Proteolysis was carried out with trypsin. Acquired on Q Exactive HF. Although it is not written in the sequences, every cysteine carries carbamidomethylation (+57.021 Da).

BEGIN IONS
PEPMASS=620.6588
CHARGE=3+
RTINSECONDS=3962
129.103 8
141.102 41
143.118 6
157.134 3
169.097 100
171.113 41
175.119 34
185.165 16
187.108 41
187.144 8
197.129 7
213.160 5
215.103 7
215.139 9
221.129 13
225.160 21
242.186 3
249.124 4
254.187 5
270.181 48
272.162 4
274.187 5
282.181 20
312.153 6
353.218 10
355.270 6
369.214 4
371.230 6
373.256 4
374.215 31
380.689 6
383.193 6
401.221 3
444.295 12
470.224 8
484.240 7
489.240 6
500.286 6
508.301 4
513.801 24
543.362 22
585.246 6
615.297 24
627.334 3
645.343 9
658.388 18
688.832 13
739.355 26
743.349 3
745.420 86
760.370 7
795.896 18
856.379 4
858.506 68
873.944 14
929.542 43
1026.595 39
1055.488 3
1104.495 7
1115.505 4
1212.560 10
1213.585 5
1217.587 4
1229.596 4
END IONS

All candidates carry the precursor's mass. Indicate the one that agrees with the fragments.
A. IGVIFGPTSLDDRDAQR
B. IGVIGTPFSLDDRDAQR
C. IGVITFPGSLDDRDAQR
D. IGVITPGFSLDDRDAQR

C, i.e. IGVITFPGSLDDRDAQR. b and y ions with a match: 11 for A, 11 for B, 14 for C and 12 for D.

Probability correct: 99%
What each peak is: 175.119 y1 +R; 374.215 y3 +AQ; 489.240 y4 +D; 645.343 y5 +R; 760.370 y6 +D; 380.689 y6++; 1229.596 y11; 615.297 y11++; 688.832 y12++ +F; 739.355 y13++ +T; 795.896 y14++ +I; 873.944 y16++ +GV; 171.113 b2 +IG; 270.181 b3 +V; 627.334 y5-H2O; 743.349 y6-NH3; 1115.505 y10-NH3; 1212.560 y11-NH3; 143.118 a2; 242.186 a3; 371.230 int GVIT; 470.224 int PGSLD